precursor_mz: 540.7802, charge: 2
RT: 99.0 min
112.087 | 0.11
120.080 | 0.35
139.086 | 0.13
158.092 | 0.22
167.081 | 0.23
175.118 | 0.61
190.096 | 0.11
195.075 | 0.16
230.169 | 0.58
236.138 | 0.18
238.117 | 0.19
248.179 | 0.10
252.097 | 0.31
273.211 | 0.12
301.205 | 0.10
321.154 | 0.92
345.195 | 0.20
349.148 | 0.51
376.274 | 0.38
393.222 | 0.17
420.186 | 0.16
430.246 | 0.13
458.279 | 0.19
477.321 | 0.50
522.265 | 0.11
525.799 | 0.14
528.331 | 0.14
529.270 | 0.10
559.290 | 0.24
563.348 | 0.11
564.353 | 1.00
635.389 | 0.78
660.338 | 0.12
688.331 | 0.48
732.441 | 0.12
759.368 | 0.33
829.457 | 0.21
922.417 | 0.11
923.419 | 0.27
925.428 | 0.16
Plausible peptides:
#1 [+229.1629]-AEEEAFR: 99%
Mods: a TMT 6/10/11-plex tag on the N-terminus | Theoretical neutral mass: 1079.5450 Da | Intensity explained: 33% | Cleavages seen: 6 of 6 | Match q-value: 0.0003 | Residues whose order the peaks leave open: none
Matched peaks:
112.087 | 0.11 "immonium R-NH3"
120.080 | 0.35 "immonium F"
139.086 | 0.13 "?"
158.092 | 0.22 "y1-NH3"
167.081 | 0.23 "?"
175.118 | 0.61 "y1"
190.096 | 0.11 "?"
195.075 | 0.16 "?"
230.169 | 0.58 "whole tag"
236.138 | 0.18 "?"
238.117 | 0.19 "?"
248.179 | 0.10 "?"
252.097 | 0.31 "?"
273.211 | 0.12 "a1"
301.205 | 0.10 "b1"
321.154 | 0.92 "?"
345.195 | 0.20 "?"
349.148 | 0.51 "?"
376.274 | 0.38 "?"
393.222 | 0.17 "y3"
420.186 | 0.16 "?"
430.246 | 0.13 "b2"
458.279 | 0.19 "?"
477.321 | 0.50 "?"
522.265 | 0.11 "y4"
525.799 | 0.14 "?"
528.331 | 0.14 "?"
529.270 | 0.10 "?"
559.290 | 0.24 "b3"
563.348 | 0.11 "?"
564.353 | 1.00 "?"
635.389 | 0.78 "?"
660.338 | 0.12 "a4"
688.331 | 0.48 "b4"
732.441 | 0.12 "?"
759.368 | 0.33 "b5"
829.457 | 0.21 "?"
922.417 | 0.11 "?"
923.419 | 0.27 "?"
925.428 | 0.16 "?"

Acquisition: Sample organism: Chlamydomonas reinhardtii. Recorded for this sample: method: TMT 6-plex, Q Exactive Plus. Digest: trypsin. Spectra were acquired by HCD fragmentation.